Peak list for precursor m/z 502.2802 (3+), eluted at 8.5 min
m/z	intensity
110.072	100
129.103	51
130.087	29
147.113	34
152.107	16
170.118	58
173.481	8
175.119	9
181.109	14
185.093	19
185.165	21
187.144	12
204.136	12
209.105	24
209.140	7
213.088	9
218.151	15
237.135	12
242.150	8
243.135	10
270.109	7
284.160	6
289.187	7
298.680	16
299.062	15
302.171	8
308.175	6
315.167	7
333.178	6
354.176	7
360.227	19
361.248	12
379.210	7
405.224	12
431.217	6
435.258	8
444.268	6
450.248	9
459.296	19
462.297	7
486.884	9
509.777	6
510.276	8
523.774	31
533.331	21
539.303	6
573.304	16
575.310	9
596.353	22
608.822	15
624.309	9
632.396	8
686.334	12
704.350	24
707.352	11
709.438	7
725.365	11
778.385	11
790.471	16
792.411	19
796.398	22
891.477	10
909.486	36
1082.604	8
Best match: HAK[hydroxyisobutyryl]SGGTALHVAAAK - probable
Modifications: hydroxyisobutyrylation on K3
Monoisotopic mass: 1503.8158 Da
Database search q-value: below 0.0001
Protein: Protein phosphatase 1 regulatory subunit 12A (Ppp1r12a, Q9DBR7)
Precursor neutral mass: 1503.819 Da
Order not fixed by the main ion series: H1-A2
Peak assignments: 110.07 immonium H, 129.10 y1-H2O, 130.09 y1-NH3, 147.11 y1, 181.11 a2, 209.11 b2, 209.14 int HV-CO, 218.15 y2, 237.14 int HV, 242.15 int VAA, 284.16 int K[hydroxyisobutyryl]S-H2O, 289.19 y3, 298.68 y6 2+, 302.17 int K[hydroxyisobutyryl]S, 308.18 int HVA, 354.18 b7-H2O 2+, 360.23 y4, 379.21 int HVAA, 405.22 b3-H2O, 459.30 y5, 510.28 b4, 523.77 b10 2+, 573.30 b11 2+, 596.35 y6, 608.82 b12 2+, 624.31 b6, 707.35 b7-H2O, 709.44 y7, 725.37 b7, 778.39 b8-H2O, 796.40 b8, 891.48 b9-H2O, 909.49 b9, 1082.60 y12

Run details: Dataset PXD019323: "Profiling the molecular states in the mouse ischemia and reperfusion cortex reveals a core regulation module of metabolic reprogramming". Biological source: Mus musculus. Proteolysis was carried out with trypsin. The instrument was Q Exactive Plus, and the fragmentation method was HCD.